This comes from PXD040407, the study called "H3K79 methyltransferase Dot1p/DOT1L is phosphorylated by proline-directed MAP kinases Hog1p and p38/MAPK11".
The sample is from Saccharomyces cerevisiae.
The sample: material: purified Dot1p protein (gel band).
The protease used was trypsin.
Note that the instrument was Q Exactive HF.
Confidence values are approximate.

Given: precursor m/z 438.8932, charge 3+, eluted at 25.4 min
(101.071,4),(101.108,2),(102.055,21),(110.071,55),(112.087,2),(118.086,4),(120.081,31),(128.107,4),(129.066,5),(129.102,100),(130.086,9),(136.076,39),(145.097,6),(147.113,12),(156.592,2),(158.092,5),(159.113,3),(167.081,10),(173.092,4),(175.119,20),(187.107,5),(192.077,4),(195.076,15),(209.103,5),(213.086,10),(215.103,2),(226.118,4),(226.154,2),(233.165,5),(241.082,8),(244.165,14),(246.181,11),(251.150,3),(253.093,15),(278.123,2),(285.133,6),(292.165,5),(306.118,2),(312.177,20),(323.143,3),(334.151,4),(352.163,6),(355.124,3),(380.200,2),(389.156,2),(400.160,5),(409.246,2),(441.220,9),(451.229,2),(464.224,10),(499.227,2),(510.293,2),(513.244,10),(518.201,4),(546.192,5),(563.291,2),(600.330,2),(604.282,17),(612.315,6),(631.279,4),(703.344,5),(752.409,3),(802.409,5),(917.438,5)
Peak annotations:
175.12 → y1
312.18 → y2
156.59 → y2++
441.22 → y3
604.28 → y4
703.34 → y5
917.44 → y7
513.24 → b4
612.32 → b5
158.09 → y1-NH3
233.17 → a2
352.16 → int HDV
400.16 → int FHD
451.23 → int HDVV
499.23 → int FHDV
102.06 → immonium E
110.07 → immonium H
112.09 → immonium R-NH3
120.08 → immonium F
136.08 → immonium Y
Top candidate: LFHDVVYEHR (0.99)
Chemical formula: C61H87N17O16 | Monoisotopic mass: 1313.6517 Da | Precursor mass error: +4.6 ppm | Share of listed intensity explained: 45% | Backbone bonds with an ion: 7 of 9 | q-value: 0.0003 | Protein match: RHO1 GDP-GTP exchange protein 2 (ROM2, P51862) | Position in protein: 481-490 | Protein's organism: Saccharomyces cerevisiae | Precursor neutral mass: 1313.658 Da